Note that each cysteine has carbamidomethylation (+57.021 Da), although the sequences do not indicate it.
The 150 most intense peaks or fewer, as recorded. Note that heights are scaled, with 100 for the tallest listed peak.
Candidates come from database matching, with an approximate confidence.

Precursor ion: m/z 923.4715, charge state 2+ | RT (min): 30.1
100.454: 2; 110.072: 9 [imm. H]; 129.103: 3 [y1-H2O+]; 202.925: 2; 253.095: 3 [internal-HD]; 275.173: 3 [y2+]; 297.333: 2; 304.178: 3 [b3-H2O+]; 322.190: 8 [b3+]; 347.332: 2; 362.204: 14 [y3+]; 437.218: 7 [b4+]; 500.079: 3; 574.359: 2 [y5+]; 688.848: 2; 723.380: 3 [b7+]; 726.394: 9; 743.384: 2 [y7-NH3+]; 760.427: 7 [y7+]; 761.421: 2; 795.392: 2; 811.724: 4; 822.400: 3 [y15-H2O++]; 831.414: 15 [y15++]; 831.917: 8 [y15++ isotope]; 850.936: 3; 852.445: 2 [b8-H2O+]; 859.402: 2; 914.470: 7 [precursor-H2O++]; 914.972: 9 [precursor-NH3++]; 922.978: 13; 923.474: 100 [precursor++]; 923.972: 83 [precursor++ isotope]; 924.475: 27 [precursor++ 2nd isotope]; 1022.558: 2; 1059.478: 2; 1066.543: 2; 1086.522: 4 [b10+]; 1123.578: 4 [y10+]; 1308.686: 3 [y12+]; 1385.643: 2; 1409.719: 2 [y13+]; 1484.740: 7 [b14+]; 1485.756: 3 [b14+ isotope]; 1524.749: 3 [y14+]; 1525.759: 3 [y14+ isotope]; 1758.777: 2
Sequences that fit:
  ALHDTGKFTDGQ[+0.9840]LVSQK - 0.99
Chemical formula: C80H128N22O28
Theoretical neutral mass: 1844.9268 Da
Matched intensity: 85%
Backbone bonds with an ion: 9 of 16
From protein: Egl nine homolog 1 (EGLN1, Q9GZT9)
Residues: 228-244
Observed mass: 1844.928 Da
Order not fixed by the main ion series: A1-L2, G6-K7, F8-D10, G11-Q12, L13-V14, Q16-K17

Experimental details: Taxonomy: Homo sapiens. Proteolytic enzyme: trypsin. Fragmentation by HCD.